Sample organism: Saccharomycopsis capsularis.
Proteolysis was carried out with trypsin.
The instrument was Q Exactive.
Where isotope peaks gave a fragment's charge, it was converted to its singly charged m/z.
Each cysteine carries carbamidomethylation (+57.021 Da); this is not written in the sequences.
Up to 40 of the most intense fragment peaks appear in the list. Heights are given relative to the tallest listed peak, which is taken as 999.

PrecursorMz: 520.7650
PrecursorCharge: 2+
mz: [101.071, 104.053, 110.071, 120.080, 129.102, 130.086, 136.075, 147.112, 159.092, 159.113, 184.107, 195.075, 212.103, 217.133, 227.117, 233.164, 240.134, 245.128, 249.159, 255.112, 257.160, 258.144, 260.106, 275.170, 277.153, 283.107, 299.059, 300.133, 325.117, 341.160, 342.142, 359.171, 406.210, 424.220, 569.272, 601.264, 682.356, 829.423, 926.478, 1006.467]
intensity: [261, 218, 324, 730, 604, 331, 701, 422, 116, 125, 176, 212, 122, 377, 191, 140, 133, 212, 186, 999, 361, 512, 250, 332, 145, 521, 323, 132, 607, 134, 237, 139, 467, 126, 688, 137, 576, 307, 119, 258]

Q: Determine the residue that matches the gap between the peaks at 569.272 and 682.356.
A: gap=113.084; residue=leucine or isoleucine (L/I); residue mass=113.084

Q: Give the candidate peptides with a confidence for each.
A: NPFLFM[Oxidation]QK
Posterior probability: 99%

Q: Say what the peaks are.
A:
101.071 Imm-Q
104.053 Imm-M
120.080 Imm-F
129.102 y1-H2O
130.086 y1-NH3
147.112 y1
184.107 a2
195.075 b2-NH3
212.103 b2
217.133 int PF-CO
245.128 int PF
257.160 y2-H2O
258.144 y2-NH3
275.170 y2
341.160 b3-H2O
342.142 b3-NH3
359.171 b3
569.272 y4
682.356 y5
829.423 y6
926.478 y7